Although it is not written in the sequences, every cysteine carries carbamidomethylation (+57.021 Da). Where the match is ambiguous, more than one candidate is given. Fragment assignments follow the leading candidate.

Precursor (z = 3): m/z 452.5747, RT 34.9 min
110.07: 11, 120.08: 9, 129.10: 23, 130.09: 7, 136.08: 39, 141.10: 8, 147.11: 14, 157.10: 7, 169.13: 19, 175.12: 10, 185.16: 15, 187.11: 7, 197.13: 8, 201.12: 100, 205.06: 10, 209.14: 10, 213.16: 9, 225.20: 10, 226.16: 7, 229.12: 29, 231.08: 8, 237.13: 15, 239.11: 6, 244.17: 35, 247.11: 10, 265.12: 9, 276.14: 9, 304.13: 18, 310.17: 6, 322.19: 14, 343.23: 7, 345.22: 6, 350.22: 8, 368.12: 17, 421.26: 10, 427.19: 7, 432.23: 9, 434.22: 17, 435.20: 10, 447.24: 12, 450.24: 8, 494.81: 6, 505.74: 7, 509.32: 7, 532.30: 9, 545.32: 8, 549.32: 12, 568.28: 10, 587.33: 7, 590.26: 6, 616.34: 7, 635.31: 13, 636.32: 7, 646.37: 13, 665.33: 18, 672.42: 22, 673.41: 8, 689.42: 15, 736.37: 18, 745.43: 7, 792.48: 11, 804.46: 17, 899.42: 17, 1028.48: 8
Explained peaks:
  147.11 y1 +K
  244.17 y2 +P
  343.23 y3 +V
  792.48 y7
  494.81 y9 2+ +PV
  205.06 b2 +M[+15.9949]G
  368.12 b3 +Y
  129.10 y1-H2O
  130.09 y1-NH3
  226.16 y2-H2O
  304.13 b3-CH4SO
  110.07 imm H
  136.08 imm Y
Call: M[+15.9949]GYPVQAIHVPK
Probability correct: 90%
Alternative assignments: -
Cleavages seen: 6 of 11; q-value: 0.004; Observed mass: 1354.702 Da; Residues whose order the peaks leave open: M1-G2, P4-V5, Q6-H9

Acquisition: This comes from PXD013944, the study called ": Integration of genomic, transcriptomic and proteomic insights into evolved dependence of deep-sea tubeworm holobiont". Conditions of this sample: organism: Paraescarpia echinospica with endosymbiont; material: trophosome; setting: deep-sea cold seep. Digestion of the proteins employed trypsin. Analysis was carried out on LTQ Orbitrap.